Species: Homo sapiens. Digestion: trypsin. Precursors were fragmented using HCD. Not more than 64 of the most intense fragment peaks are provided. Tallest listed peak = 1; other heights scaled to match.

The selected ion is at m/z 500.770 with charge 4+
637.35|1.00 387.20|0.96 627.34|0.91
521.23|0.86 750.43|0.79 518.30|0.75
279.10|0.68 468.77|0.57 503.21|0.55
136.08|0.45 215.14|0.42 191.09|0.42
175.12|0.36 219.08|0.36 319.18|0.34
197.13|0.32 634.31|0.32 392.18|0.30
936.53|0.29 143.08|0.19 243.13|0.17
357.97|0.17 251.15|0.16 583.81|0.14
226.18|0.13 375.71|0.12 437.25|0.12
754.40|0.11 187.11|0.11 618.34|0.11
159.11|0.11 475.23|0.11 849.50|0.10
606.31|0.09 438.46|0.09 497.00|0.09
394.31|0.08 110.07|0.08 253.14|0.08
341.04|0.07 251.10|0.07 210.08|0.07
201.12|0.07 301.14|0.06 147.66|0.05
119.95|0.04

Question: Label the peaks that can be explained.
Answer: 175.12 is y(1) +R; 387.20 is y(3) +PD; 637.35 is y(5) +HI; 319.18 is y(5)++; 750.43 is y(6) +I; 375.71 is y(6)++; 849.50 is y(7) +V; 936.53 is y(8) +S; 468.77 is y(8)++; 518.30 is y(9)++ +V; 627.34 is y(11)++ +SM; 243.13 is b(2) +EI; 521.23 is b(4) +YD; 634.31 is b(5) +I; 618.34 is y(11)-H2O++; 503.21 is b(4)-H2O; 215.14 is a(2); 606.31 is a(5); 159.11 is VS-CO internal; 187.11 is VS internal; 191.09 is SM-CO internal; 201.12 is IS internal; 219.08 is SM internal; 251.15 is IH internal; 279.10 is YD internal; 392.18 is IYD internal; 437.25 is SVIH internal; 110.07 is imm(H); 136.08 is imm(Y)

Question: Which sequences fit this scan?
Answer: EIYDIISMVSVIHIPDR
Confidence: 0.99
Alternatives: none

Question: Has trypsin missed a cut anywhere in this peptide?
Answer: None were missed.

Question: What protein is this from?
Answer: Cell growth regulator with RING finger domain protein 1 (CGRRF1, Q99675), residues 186 to 202.

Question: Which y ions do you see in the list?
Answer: y1, y3, y5, y6, y7, y8, y9 and y11.